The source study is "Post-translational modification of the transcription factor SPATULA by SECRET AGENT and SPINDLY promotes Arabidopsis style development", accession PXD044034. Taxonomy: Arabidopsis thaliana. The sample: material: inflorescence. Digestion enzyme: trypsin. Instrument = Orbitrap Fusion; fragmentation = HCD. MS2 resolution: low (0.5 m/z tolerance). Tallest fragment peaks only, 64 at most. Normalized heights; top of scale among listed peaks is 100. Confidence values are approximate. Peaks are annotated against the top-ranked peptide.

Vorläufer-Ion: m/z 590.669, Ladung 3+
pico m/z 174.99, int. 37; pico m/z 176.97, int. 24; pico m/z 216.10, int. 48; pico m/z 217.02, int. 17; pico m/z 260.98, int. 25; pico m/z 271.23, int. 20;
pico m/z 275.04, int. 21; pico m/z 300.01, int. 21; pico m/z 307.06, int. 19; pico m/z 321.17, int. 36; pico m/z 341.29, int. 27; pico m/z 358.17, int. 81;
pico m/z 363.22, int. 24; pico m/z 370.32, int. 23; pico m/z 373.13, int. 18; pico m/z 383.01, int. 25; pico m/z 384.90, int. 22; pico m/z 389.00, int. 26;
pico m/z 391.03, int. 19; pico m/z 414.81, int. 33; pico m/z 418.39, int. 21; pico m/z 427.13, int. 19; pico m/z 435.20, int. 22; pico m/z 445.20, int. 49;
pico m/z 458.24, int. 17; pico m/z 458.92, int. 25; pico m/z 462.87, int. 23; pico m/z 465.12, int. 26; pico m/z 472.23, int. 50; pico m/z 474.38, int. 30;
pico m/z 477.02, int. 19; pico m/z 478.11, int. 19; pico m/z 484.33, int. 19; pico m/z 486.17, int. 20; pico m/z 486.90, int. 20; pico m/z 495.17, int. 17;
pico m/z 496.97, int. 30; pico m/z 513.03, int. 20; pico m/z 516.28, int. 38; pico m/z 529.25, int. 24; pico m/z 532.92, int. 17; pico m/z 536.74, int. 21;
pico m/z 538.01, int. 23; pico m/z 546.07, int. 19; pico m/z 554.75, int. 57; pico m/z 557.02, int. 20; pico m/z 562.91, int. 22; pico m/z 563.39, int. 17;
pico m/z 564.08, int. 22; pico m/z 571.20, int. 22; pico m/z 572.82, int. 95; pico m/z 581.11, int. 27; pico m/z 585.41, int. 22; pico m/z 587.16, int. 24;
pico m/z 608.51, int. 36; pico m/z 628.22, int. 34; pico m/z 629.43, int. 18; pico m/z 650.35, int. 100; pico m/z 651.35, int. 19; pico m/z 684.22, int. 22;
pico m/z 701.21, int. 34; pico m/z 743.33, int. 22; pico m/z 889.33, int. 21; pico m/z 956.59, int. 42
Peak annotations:
| m/z | ion |
|---|---|
| 260.98 | y2 +NK |
| 358.17 | y3 +P |
| 445.20 | y4 +S |
| 516.28 | y5 +A |
| 587.16 | y6 +A |
| 701.21 | y7 +N |
| 650.35 | y14++ |
| 373.13 | b3 +KPF |
| 529.25 | b5 +VG |
| 414.81 | b8++ +VLS |
| 956.59 | b10 +AG |
| 427.13 | y4-H2O or y9-H2O++ |
| 472.23 | b4 or y10++ |
| 628.22 | b6 or b13++ |
Best hit: KPFVGVLSAGINAASPNK (99%)
Matched intensity: 31%
Backbone bonds with an ion: 11 of 17
Source protein: Maltose/maltodextrin-binding periplasmic protein (malE, P0AEX9)
Residues: 282-299
Taxon: Escherichia coli
Peptide ends: one end was not made by the enzyme